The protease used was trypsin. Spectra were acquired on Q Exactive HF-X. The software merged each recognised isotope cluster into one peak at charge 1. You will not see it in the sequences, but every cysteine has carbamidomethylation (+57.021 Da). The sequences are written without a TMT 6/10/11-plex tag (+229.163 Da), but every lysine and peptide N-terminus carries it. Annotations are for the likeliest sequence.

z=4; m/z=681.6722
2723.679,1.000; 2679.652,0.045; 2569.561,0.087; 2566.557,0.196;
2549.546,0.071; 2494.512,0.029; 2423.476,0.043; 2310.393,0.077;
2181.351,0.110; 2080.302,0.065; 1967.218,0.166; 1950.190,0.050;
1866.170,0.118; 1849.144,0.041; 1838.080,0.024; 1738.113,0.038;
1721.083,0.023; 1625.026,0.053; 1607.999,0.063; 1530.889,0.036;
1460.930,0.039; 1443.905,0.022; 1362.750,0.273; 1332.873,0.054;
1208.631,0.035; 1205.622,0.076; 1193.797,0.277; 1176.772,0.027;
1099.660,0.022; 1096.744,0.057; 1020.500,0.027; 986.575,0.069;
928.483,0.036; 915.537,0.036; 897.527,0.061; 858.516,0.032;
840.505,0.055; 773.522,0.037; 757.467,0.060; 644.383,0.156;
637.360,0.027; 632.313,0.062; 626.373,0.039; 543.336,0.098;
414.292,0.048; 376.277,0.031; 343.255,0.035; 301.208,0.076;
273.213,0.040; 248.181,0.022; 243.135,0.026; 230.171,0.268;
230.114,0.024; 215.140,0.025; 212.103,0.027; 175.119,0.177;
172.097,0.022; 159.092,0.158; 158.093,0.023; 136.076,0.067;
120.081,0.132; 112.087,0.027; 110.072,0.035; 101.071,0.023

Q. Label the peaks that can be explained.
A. y1 175.12, y5 773.52, y8 1096.74, y9 1193.80, y12 1625.03, y13 1738.11, y15 1866.17, y16 1967.22, y17 2080.30, y18 2181.35, y19 2310.39, y20 2423.48, b1 301.21, b2 414.29, b3 543.34, b4 644.38, b5 757.47, b6 858.52, b7 915.54, b8 986.58, b9 1099.66, b12 1530.89, b15 1838.08, b20 2549.55, y1-NH3 158.09, y9-NH3 1176.77, y10-NH3 1332.87, y11-NH3 1460.93, y12-NH3 1608.00, y13-NH3 1721.08, y15-NH3 1849.14, y16-NH3 1950.19, b4-H2O 626.37, b6-H2O 840.51, b7-H2O 897.53, a1 273.21, precursor 2723.68, internal-TGA-H2O 212.10, internal-TL 215.14, internal-TGA 230.11, internal-LE 243.14, Imm-Q 101.07, Imm-R-NH3 112.09, Imm-F 120.08, whole tag 230.17

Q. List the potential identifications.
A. ALETLTGALFQRPPLIAAVKR, probability 99%

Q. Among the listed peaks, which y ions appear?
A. y1, y5, y8, y9, y12, y13, y15, y16, y17, y18, y19 and y20.